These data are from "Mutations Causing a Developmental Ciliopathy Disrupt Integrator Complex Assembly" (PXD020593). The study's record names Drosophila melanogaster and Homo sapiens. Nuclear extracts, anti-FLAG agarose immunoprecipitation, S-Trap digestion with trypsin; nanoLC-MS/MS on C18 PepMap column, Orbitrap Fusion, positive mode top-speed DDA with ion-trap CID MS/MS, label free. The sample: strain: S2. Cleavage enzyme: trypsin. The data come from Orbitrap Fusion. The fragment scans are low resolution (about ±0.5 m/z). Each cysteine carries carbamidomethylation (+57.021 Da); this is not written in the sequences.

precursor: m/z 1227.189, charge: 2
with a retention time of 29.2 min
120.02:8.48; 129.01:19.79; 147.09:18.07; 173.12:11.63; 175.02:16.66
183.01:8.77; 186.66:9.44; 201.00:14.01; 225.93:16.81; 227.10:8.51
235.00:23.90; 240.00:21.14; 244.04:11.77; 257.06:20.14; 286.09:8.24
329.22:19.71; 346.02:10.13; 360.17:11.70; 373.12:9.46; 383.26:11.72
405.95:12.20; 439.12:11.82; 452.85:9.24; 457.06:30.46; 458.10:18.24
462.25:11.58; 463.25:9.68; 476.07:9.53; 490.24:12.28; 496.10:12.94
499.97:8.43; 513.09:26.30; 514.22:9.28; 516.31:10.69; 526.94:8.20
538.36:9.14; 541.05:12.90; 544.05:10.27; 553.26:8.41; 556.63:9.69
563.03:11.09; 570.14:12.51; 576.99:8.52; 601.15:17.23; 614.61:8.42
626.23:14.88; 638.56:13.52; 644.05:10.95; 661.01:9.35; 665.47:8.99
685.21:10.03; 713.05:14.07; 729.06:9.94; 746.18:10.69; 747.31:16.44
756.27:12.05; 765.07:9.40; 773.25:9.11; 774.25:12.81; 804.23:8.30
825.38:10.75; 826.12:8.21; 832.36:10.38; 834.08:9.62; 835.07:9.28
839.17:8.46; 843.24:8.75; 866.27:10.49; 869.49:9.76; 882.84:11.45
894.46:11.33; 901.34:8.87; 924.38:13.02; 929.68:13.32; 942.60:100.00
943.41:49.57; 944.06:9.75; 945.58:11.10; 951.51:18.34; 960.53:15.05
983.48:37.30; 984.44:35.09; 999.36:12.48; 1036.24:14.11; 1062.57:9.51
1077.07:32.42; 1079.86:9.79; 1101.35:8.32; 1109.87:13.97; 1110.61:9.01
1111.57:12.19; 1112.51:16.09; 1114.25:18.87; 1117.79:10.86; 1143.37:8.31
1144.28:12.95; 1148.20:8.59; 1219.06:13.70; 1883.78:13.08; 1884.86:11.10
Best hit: SLQQIPHFYEVKPFIIPQLR, 0.99
Modifications: none | Calculated mass: 2452.3631 Da | Matched intensity: 31% | Protein match: Integrator complex subunit 1 (IntS1, Q9W1C5) | Position in protein: 963-982
Fragment matches: y_1 +R (175.02) | y_4 +PQL (513.09) | y_5 +I (626.23) | y_8 +PFI (983.48) | y_9 +K (1111.57) | y_13(2+) (825.38) | y_15 +PH (1883.78) | y_15(2+) (942.60) | b_2 +SL (201.00) | b_3 +Q (329.22) | b_4 +Q (457.06) | b_5 +I (570.14) | b_7 +PH (804.23) | b_8 +F (951.51) | b_9 +Y (1114.25) | y_4-17 (496.10) | b_2-18 (183.01) | b_4-18 (439.12) | b_5-17 (553.26) | a_2 (173.12) | imm(F) (120.02) | y_4 M+1 (514.22) | y_15 M+1 (1884.86)